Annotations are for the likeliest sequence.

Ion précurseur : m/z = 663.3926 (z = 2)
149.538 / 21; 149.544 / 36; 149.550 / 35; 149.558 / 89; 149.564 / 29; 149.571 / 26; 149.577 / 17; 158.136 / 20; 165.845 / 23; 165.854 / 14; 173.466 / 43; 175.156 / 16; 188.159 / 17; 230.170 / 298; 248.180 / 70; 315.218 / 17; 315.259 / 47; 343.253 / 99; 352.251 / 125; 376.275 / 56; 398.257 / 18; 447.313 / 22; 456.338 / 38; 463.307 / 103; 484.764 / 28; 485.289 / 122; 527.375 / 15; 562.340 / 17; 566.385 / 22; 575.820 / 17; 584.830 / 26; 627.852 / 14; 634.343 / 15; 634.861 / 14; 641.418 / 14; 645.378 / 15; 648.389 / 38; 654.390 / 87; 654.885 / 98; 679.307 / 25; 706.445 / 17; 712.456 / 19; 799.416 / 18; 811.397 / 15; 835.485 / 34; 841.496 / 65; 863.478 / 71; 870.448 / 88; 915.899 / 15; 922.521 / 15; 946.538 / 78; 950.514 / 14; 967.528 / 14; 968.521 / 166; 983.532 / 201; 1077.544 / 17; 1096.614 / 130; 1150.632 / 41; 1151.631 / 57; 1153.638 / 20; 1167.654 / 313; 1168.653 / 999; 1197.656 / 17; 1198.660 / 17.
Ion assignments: 230.17 is whole tag | 315.26 is a1 | 343.25 is b1 | 376.28 is y1 | 456.34 is b2 | 463.31 is y2 | 527.38 is b3 | 641.42 is b4 | 654.39 is precursor-H2O++ | 654.89 is precursor-NH3++ | 712.46 is b5 | 799.42 is y5 | 835.49 is a6 | 863.48 is b6 | 870.45 is y6 | 922.52 is a7 | 950.51 is b7 | 983.53 is y7
Possible sequences:
1) (tmt)-IIANAESK(tmt) and a sodium ion in place of a proton (+21.982 Da), position not fixed by the fragments - fairly high

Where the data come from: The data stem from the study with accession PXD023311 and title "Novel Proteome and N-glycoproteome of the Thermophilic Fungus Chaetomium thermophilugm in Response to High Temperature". This sample is of Thermochaetoides thermophila origin. The study asks how the thermophilic fungus Chaetomium thermophilum adapts to high temperature. Mycelia grown for 3 days at the minimum, optimum and maximum growth temperatures (30, 50 and 55 °C) were compared by TMT-labelled quantitative proteomics and HILIC-enriched N-glycoproteomics. Conditions of this sample: strain: CGMCC 3.17990; material: mycelium; medium: CCM medium; time: 3 days growth; temperature: 30, 50 and 55 °C mixed in one TMT set; fraction: 6. The digest was prepared with trypsin. MS/MS on Q Exactive Plus, fragmentation by HCD.